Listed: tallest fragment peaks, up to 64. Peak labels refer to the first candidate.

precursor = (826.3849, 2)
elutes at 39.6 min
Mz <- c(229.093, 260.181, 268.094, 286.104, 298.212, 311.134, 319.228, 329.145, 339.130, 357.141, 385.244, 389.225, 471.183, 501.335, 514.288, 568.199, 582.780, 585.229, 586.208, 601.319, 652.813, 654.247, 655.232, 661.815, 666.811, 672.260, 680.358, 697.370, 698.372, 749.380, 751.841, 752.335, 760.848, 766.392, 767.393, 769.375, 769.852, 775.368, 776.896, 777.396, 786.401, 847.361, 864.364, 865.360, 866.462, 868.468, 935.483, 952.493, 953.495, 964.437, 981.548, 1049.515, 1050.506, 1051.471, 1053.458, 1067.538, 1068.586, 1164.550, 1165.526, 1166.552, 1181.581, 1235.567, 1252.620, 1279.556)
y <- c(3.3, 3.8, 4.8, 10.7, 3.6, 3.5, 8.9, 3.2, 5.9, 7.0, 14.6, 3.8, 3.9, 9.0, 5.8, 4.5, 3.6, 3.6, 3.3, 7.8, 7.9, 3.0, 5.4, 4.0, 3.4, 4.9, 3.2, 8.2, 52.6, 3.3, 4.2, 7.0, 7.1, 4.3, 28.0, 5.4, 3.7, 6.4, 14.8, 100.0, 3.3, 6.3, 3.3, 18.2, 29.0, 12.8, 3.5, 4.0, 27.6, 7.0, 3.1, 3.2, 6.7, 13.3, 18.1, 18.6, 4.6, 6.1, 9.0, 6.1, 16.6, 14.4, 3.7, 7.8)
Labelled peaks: 260.18 -> b2+ | 319.23 -> y3+ | 389.23 -> b3+ | 501.34 -> y5-H3PO4+ | 666.81 -> b12-H3PO4++ | 775.37 -> b7+ | 777.40 -> prec-H3PO4++ | 1053.46 -> b9+ | 1166.55 -> b10+ | 1235.57 -> b11-H3PO4+
Peptide matches:
  R(+6)PEPSSDYDLS(ph)PAK(+4), moderate, 80%
Neutral mass: 1650.755 Da

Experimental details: The sample derives from Homo sapiens. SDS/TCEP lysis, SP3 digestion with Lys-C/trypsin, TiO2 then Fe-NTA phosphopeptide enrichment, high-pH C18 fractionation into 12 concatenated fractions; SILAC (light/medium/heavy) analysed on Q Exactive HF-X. Experimental condition: strain: Jurkat (CD22BBz CAR clone) co-incubated with NALM6; material: cells; time: 15 min co-incubation; extract: phosphopeptides (TiO2 and Fe-NTA enrichment); fraction: high pH fraction 6. The protein sample was treated with trypsin for digestion. MS instrument: Q Exactive HF-X | fragmentation: HCD.